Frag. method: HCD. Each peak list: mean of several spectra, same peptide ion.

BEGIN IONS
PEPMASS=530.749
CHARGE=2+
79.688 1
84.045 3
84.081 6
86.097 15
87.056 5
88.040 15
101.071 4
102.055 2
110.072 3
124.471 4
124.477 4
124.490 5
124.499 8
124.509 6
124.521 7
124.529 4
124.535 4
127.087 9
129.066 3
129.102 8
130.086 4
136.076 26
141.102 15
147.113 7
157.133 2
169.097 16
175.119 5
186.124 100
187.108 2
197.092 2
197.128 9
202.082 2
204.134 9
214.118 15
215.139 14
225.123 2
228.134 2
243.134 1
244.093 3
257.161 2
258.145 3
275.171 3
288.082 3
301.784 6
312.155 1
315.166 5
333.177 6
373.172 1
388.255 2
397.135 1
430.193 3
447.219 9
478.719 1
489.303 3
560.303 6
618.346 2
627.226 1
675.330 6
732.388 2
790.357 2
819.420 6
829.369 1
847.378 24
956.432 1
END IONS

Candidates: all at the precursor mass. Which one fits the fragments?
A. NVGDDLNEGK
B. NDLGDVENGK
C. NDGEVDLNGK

A: NVGDDLNEGK.

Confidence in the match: confident, 99%
Marked peaks: 147.113 y1; 204.134 y2; 333.177 y3; 447.219 y4; 560.303 y5; 675.330 y6; 790.357 y7; 847.378 y8; 214.118 b2; 129.102 y1-H2O; 130.086 y1-NH3; 187.108 y2-NH3; 315.166 y3-H2O; 430.193 y4-NH3; 829.369 y8-H2O; 197.092 b2-NH3; 87.056 a1; 186.124 a2; 228.134 int(LN); 244.093 int(NE); 288.082 int(GDD); 84.045 immonium E-H2O; 84.081 immonium K-NH3; 86.097 immonium L/I; 88.040 immonium D; 102.055 immonium E